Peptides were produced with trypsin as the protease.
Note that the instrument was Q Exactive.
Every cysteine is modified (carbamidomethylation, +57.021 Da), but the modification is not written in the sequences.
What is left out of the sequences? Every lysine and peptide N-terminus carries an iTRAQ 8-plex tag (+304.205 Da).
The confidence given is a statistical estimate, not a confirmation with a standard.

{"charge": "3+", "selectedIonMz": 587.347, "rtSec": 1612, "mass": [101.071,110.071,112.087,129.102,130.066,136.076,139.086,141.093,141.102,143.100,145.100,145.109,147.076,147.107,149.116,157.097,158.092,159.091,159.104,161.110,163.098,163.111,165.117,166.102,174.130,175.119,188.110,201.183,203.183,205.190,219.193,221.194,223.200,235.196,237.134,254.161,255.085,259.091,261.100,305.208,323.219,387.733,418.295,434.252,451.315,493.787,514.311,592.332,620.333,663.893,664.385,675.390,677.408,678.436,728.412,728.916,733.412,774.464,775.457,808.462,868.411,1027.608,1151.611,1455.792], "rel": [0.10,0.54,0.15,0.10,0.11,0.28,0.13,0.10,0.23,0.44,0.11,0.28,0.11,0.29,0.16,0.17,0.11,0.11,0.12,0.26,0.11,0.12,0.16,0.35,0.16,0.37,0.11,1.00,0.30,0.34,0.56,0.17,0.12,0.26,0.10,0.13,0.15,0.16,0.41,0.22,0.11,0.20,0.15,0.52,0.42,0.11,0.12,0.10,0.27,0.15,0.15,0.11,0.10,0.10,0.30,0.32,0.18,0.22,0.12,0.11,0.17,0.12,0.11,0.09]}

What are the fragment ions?
451.315  y(1)
677.408  y(3)
774.464  y(4)
387.733  y(4)++
1027.608  y(6)
514.311  y(6)++
663.893  y(8)++
434.252  b(1)
620.333  b(2)
733.412  b(3)
493.787  b(5)++
592.332  a(2)
112.087  immonium R-NH3
159.091  immonium W
305.208  intact tag

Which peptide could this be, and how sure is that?
  EWIPRPPEK - very strong

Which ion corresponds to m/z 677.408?
The signal at m/z 677.408 is annotated y(3): the last 3 residues (PEK), charge 1+.

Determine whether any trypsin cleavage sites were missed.
No missed cleavages.